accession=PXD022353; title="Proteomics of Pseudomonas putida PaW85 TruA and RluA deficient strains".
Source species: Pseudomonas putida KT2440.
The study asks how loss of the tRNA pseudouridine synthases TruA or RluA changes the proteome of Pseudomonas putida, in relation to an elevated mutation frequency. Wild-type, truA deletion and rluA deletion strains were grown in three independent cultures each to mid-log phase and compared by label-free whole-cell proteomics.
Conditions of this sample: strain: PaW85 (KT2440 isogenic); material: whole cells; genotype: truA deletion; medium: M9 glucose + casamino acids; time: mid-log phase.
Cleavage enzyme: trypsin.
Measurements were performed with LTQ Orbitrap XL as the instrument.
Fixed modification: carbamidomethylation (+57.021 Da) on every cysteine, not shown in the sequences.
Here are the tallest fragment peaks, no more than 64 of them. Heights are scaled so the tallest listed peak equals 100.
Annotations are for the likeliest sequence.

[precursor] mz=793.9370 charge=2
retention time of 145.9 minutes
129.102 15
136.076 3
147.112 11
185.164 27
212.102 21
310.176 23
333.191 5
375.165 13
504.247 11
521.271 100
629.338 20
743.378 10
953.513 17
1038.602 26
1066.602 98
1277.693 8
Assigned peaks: 147.112 is y1 +K | 310.176 is y2 +Y | 521.271 is y4 +PN | 629.338 is b5 | 743.378 is b6 +N | 953.513 is b8 +PL | 1066.602 is b9 +L | 1277.693 is b11 +PN | 129.102 is y1-H2O | 504.247 is y4-NH3 | 1038.602 is a9 | 212.102 is NP internal | 375.165 is PNY internal | 136.076 is immonium Y
Likeliest peptide: LFRPDNPLLPNYK
Reliability: 99%
Mods: none
Elemental formula: C75H115N19O19
Calculated mass: 1585.8617 Da
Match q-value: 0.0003
Protein match: fumarylacetoacetase (hmgB, Q88E48)
Precursor neutral mass: 1585.859 Da
Order not shown by the fragments: L1-D5, P7-L8, P10-N11